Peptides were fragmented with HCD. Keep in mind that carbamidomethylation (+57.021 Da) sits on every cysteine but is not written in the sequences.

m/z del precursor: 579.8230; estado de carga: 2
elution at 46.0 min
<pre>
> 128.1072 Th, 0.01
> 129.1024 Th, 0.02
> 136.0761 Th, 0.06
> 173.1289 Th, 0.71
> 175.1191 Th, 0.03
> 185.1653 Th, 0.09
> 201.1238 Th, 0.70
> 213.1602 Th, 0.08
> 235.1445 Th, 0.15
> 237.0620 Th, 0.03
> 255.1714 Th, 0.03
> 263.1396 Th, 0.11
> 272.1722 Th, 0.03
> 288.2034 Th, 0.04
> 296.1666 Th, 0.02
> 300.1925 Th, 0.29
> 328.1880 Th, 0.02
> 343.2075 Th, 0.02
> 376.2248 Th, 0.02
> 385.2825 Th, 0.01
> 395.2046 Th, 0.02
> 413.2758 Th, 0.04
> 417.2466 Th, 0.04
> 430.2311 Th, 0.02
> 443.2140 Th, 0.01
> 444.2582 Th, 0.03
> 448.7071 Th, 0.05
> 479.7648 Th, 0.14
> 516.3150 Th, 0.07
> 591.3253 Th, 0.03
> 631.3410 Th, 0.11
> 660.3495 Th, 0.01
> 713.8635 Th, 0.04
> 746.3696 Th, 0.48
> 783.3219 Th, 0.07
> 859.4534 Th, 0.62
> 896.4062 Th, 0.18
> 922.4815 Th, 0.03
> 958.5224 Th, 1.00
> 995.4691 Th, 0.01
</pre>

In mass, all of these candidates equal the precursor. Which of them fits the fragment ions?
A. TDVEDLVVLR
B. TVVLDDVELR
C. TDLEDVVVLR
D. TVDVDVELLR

Answer B: TVVLDDVELR.

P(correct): 99%
Assigned peaks: 173.1289 (a(2)); 175.1191 (y(1)); 185.1653 (internal VL-CO); 201.1238 (b(2)); 213.1602 (internal VL); 288.2034 (y(2)); 300.1925 (b(3)); 328.1880 (internal VLD); 385.2825 (a(4)); 413.2758 (b(4)); 417.2466 (y(3)); 430.2311 (y(7)++); 443.2140 (internal VLDD); 479.7648 (y(8)++); 516.3150 (y(4)); 631.3410 (y(5)); 746.3696 (y(6)); 859.4534 (y(7)); 958.5224 (y(8))